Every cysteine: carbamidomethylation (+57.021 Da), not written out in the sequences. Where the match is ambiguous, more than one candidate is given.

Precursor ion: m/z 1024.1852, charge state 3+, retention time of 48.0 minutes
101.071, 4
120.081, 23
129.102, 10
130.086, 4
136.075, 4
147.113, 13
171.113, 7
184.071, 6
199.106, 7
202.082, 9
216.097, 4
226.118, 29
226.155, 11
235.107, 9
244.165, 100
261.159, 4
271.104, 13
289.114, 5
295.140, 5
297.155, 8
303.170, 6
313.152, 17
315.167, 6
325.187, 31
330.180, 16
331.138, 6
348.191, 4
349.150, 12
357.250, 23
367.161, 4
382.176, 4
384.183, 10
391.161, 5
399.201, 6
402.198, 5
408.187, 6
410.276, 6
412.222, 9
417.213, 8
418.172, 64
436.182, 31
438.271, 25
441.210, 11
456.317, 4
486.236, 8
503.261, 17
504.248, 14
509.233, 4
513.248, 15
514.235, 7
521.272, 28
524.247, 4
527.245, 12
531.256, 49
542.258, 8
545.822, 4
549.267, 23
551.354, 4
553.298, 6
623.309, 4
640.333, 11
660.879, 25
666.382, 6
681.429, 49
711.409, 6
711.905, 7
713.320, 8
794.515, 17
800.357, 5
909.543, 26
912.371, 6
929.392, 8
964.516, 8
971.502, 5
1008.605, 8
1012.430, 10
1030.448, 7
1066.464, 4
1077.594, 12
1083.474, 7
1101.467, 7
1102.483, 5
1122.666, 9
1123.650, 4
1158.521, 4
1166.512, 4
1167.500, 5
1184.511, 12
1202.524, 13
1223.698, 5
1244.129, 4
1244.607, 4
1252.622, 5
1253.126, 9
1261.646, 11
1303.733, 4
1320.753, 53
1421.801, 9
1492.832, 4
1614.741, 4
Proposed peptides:
1. FSNSIPQSQTGNSETATPTNVDLPQVIPK	confident, 99%
Mods: none
Chemical formula: C132H212N36O48
Calculated mass: 3069.5255 Da
Mass error: +2.7 ppm
Matched intensity: 73%
Backbone bonds with an ion: 16 of 28
From protein: 28S rRNA (cytosine(4447)-C(5))-methyltransferase (NOP2, P46087)
Location: 587-615
Observed mass: 3069.534 Da
Ion assignments: 101.071 [immonium Q], 120.081 [immonium F], 129.102 [y1-H2O], 130.086 [y1-NH3], 147.113 [y1], 171.113 [int. TP-CO], 184.071 [int. SN-H2O], 199.106 [int. TP], 202.082 [int. SN], 216.097 [int. QS], 226.118 [int. PQ], 226.155 [y2-H2O], 235.107 [b2], 244.165 [y2], 271.104 [int. SNS-H2O], 289.114 [int. SNS], 295.140 [int. PQS-H2O], 297.155 [int. NSI-H2O], 313.152 [int. PQS], 315.167 [int. NSI], 325.187 [int. PQV], 331.138 [b3-H2O], 349.150 [b3], 357.250 [y3], 402.198 [int. SNSI], 408.187 [a4], 412.222 [int. NSIP], 418.172 [b4-H2O], 436.182 [b4], 438.271 [int. LPQV], 441.210 [int. PQSQ], 456.317 [y4], 521.272 [a5], 527.245 [int. PTNVD], 531.256 [b5-H2O], 542.258 [int. PQSQT], 549.267 [b5], 640.333 [int. PTNVDL], 660.879 [y12++], 681.429 [y6], 711.409 [y13++], 711.905 [y13++ M+1], 794.515 [y7], 909.543 [y8], 1008.605 [y9], 1223.698 [y11], 1253.126 [y24-NH3++], 1261.646 [y24++], 1303.733 [y12-NH3], 1320.753 [y12], 1421.801 [y13], 1492.832 [y14]

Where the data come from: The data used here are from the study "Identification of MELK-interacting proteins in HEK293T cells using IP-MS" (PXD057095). Sample: Homo sapiens. The sample: strain: HEK293T; material: cell lysate; extract: anti-FLAG immunoprecipitate, 3×FLAG peptide eluate; time: 48 h after transfection. Digested with trypsin. The measurements used Q Exactive HF as the mass spectrometer and HCD for fragmentation.